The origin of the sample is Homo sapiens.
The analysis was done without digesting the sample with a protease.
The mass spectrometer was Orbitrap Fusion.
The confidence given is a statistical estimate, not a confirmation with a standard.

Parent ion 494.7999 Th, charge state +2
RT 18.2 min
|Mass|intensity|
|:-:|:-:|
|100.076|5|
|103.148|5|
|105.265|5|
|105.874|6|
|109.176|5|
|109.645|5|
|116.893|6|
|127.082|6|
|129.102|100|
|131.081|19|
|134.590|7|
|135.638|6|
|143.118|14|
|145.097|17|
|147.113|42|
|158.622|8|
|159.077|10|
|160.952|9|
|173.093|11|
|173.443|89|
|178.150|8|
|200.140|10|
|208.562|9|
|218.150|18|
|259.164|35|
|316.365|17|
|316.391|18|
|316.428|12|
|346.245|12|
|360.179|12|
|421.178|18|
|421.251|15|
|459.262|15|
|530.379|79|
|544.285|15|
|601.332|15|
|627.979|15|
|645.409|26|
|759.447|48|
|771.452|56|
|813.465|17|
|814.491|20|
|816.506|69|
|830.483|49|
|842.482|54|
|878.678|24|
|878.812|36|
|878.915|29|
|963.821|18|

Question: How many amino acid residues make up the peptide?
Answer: The peptide is 9 residues long.

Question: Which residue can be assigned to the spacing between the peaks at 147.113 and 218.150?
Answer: The spacing comes out at 71.037. That corresponds to alanine (A), residue mass 71.037.

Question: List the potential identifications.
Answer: ATNTRVKAK (0.99)

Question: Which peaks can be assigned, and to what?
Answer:
ion	m/z
y1-18	129.102
a2	145.097
y1	147.113
b2	173.093
y2-18	200.140
y2	218.150
y3	346.245
b5	544.285
b7	771.452
a8	814.491
y7	816.506
b8	842.482